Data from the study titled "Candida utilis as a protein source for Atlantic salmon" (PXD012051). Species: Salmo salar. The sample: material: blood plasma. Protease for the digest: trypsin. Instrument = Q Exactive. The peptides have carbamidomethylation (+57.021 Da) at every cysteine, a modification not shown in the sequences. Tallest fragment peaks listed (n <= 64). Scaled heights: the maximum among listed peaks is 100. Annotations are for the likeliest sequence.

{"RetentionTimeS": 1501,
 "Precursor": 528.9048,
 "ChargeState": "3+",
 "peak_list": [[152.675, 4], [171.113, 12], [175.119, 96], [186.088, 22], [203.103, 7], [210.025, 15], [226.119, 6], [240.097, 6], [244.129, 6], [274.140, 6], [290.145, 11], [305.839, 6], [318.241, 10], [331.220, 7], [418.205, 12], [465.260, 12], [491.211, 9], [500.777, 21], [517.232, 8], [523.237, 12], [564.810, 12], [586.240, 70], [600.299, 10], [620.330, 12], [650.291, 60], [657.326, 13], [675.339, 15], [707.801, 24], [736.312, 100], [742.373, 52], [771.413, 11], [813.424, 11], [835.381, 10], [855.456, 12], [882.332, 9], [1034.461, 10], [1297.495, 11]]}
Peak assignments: 175.119 y1, 290.145 y2, 418.205 y3, 675.339 y6, 835.381 y7, 1034.461 y9, 586.240 y10++, 650.291 y11++, 707.801 y12++, 736.312 y13++, 491.211 y13+++, 171.113 b2, 657.326 y6-H2O, 523.237 parent-NH3+++, 244.129 int. DK
Call: LGDKDAQCSGLQDR with a sodium ion in place of a proton (+21.982 Da); the site is not settled
Chance of being right: 0.90
Protein match: Leucine-rich repeat-containing protein DDB_G0290503 isoform X1 (LOC106569441, A0ABM3CUI0) | Species: Salmo salar